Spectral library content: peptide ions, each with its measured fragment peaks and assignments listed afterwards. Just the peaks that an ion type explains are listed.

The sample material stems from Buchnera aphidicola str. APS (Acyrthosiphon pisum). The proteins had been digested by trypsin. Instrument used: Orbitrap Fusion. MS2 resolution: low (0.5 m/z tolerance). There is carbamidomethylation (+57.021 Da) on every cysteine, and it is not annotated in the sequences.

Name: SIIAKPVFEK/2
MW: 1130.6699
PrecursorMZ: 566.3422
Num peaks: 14
120.1 23 imm. F
129.2 59 y1-H2O
147.1 32 y1
173.1 100 a2
201.1 51 b2
314.2 18 b3
423.3 19 y3
466.3 47 y8²⁺
619.4 75 y5
620.5 17 y5 iso1
747.5 38 y6
818.6 60 y7
931.6 62 y8
932.6 15 y8 iso1
Confidence: 0.99

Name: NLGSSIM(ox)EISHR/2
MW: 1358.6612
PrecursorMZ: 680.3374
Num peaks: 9
175.0 64 y1
200.2 100 a2
228.2 47 b2
399.3 47 y3
566.9 26 y10²⁺
641.5 27 y5
671.0 85 p-H2O²⁺
788.5 28 y6
1132.6 50 y10
Confidence: 0.99

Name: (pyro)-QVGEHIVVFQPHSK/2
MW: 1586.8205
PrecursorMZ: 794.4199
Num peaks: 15
120.1 50 imm. F
129.2 53 y1-H2O
147.1 49 y1
193.1 38 b2-H2O
234.1 34 y2
371.2 51 y3
468.4 83 y4
506.3 35 a5
534.3 100 b5
647.4 57 b6
746.4 38 b7
785.6 57 p-H2O²⁺
845.5 33 b8
941.6 49 y8
942.6 33 y8 iso1
Confidence: 0.99

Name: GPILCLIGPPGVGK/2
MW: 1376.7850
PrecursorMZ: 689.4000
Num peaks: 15
127.1 29 a2
129.1 31 y1-H2O
155.1 58 b2
187.1 20 y2-NH3
204.3 20 y2
268.3 39 b3
353.3 24 a4
381.2 22 b4
536.3 26 y6-H2O
554.4 67 y6
611.4 100 y7
724.4 49 y8
837.6 31 y9
997.6 67 y10
1110.7 41 y11
Confidence: 0.99

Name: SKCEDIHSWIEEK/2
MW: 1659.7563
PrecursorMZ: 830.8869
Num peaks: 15
129.1 100 y1-H2O
147.1 29 y1
199.2 22 b2-NH3
216.2 22 b2
258.2 22 y2-H2O
276.2 19 y2
376.3 18 b3
387.3 33 y6-H2O²⁺ or y3-H2O
405.2 34 y3
518.2 25 y4
723.5 27 y11²⁺
787.5 25 y12²⁺
791.6 27 y6
822.1 39 p-H2O²⁺
928.6 28 y7
Confidence: 0.99